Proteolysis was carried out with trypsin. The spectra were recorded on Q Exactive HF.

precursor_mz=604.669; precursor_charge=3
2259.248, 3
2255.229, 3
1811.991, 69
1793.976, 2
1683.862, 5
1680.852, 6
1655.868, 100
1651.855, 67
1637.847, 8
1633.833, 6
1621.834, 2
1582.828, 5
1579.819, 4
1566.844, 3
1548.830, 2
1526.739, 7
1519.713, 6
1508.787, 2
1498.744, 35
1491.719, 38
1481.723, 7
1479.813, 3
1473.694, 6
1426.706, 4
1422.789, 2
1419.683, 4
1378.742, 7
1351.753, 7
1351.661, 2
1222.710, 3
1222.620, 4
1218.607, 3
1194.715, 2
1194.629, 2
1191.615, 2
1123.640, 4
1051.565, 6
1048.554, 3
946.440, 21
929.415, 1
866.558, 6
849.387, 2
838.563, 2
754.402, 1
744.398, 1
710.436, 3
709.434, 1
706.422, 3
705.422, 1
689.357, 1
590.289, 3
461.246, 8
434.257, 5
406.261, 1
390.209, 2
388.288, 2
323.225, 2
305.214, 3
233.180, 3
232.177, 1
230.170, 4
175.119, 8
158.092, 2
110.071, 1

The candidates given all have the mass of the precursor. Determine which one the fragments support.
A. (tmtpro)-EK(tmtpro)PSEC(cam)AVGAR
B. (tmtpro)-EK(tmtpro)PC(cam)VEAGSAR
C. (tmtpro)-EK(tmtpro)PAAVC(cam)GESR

Answer: B
Count the b and y ions that match: 7 for A, 16 for B and 6 for C.

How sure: high, 99%
Annotation: 158.092 y1-NH3; 175.119 y1; 305.214 whole tag; 390.209 y4; 406.261 a1; 434.257 b1; 461.246 y5; 590.289 y6; 689.357 y7; 838.563 a2; 849.387 y8; 866.558 b2; 929.415 y9-NH3; 946.440 y9; 1123.640 b4; 1194.715 a5; 1222.710 b5; 1351.753 b6; 1378.742 y10; 1422.789 b7; 1479.813 b8; 1548.830 b9-H2O; 1566.844 b9; 1811.991 p